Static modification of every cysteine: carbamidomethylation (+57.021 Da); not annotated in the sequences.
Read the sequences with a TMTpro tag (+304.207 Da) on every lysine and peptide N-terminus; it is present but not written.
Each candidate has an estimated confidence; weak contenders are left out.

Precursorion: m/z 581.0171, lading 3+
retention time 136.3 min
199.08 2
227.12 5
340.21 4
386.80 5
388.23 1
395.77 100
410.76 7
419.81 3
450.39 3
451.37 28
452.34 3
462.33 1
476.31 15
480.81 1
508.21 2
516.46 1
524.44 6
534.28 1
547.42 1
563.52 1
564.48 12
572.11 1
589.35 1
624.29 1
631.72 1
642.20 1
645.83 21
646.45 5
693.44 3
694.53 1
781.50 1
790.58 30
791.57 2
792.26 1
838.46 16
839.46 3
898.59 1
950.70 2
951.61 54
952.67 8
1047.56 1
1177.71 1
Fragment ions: 395.77 -> y4^2; 410.76 -> b5-H2O^2; 419.81 -> b5^2; 451.37 -> y1; 476.31 -> b6^2; 524.44 -> y7^2; 564.48 -> y2; 645.83 -> b9^2; 693.44 -> y3; 781.50 -> b4; 790.58 -> y4; 791.57 -> y4 iso1; 838.46 -> b5; 839.46 -> b5 iso1; 951.61 -> b6; 952.67 -> b6 iso1; 1177.71 -> b8
Match: EIFSGLPELK - 99%
Formula: C69[13C]14H135N13[15N]4O22
Calculated monoisotopic mass: 1740.0319 Da
Bonds covered: 7 of 9
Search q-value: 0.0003
Source protein: tRNA (cytosine(72)-C(5))-methyltransferase NSUN6 (NSUN6, Q8TEA1)
Species: Homo sapiens
Neutral mass: 1740.029 Da

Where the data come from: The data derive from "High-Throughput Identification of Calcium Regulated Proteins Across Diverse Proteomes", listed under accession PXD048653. organism=Homo sapiens. The sample: strain: HEK293T; material: cell lysate, soluble fraction after heating; treatment: thermal gradient 42-62 °C (PISA); fraction: 2. Digestion was done with trypsin. Spectra were recorded on Orbitrap Eclipse using CID fragmentation. Fragments were measured at unit resolution, so match them within 0.5 m/z.